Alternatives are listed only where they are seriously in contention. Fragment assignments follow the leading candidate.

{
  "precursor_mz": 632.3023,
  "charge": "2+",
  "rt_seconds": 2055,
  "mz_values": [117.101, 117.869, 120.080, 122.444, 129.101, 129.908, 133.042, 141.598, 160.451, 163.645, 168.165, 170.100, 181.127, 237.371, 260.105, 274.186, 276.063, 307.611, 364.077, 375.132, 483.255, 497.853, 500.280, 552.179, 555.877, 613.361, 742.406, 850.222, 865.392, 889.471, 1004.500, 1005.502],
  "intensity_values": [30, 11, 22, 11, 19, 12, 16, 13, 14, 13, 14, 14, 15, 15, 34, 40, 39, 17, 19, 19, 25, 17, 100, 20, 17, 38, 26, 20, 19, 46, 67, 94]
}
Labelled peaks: y2 +AR(+28.03) at 274.186, y4 +PE at 500.280, y5 +I at 613.361, y6 +E at 742.406, y7 +F at 889.471, y8 +D at 1004.500, b2 +VC(+57.02) at 260.105, b3 +D at 375.132, y4-NH3 at 483.255, int(C(+57.02)D) at 276.063, Imm-F at 120.080, Imm-C(cam) at 133.042
First choice: VC(+57.02)DFEIPEAR(+28.03)
Certainty: 0.85
Mods: carbamidomethylation on C2 and dimethylation on R10 | Elemental formula: C55H86N14O18S | Precursor error: -5.1 ppm | Backbone bonds with an ion: 6 of 9 | Taxon: Flavobacterium johnsoniae | Precursor neutral mass: 1262.590 Da

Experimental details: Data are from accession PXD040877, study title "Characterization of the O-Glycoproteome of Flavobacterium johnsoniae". The biological material was derived from Flavobacterium johnsoniae UW101. Recorded for this sample: strain: UW101; material: soluble fraction; extract: SDS-PAGE gel bands, trypsin digest. Enzyme used for proteolysis: trypsin. Instrument used: Orbitrap Fusion Lumos.